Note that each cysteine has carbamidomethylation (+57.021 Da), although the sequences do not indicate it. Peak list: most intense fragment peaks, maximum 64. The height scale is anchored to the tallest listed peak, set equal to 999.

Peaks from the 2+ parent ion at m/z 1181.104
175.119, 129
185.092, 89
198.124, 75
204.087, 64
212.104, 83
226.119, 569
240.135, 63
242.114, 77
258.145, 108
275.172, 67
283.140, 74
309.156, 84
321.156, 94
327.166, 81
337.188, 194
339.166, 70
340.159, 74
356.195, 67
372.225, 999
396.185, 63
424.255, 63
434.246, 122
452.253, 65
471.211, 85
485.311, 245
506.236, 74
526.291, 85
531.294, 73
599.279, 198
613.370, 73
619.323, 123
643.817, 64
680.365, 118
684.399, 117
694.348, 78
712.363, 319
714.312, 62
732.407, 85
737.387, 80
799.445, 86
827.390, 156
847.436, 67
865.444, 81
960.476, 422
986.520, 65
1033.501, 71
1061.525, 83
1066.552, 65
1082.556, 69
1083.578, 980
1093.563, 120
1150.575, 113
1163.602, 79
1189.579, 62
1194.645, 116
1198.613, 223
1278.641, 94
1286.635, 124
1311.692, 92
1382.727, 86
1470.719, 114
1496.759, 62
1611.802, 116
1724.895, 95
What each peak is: 275.17 = y2, 372.23 = y3, 485.31 = y4, 613.37 = y5, 684.40 = y6, 986.52 = y10, 1083.58 = y11, 1198.61 = y12, 1311.69 = y13, 1382.73 = y14, 1496.76 = y15, 1611.80 = y16, 1724.90 = y17, 283.14 = b4, 340.16 = b5, 865.44 = b10, 1163.60 = b13, 1278.64 = b14, 258.15 = y2-NH3, 1066.55 = y11-NH3, 506.24 = b7-H2O, 619.32 = b8-H2O, 732.41 = b9-H2O, 847.44 = b10-H2O, 1033.50 = b12-NH3, 185.09 = int. PS, 198.12 = int. PQ-CO, 212.10 = int. GPG, 226.12 = int. PQ, 242.11 = int. GPS, 309.16 = int. GPGP, 339.17 = int. PGPS, 452.25 = int. PGPSL, 526.29 = int. PSLLD
Putative IDs:
* GAGPGPSLLDNAIDPGSSAAQLPQK (prob. 99%)
Formula: C101H165N29O36
Monoisotopic mass: 2360.1972 Da
Explained intensity: 61%
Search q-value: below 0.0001
Neutral mass: 2360.193 Da
Order taken from the database: G1-P4, P6-L8, G16-A19, Q24-K25

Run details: Taxon: Felis catus. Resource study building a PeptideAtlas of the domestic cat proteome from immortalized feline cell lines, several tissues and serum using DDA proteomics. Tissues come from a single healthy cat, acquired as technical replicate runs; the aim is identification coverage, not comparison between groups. Conditions of this sample: material: brain tissue; health: healthy. Proteolysis: trypsin. The fragmentation method was HCD, and the measurements were made on Q Exactive HF.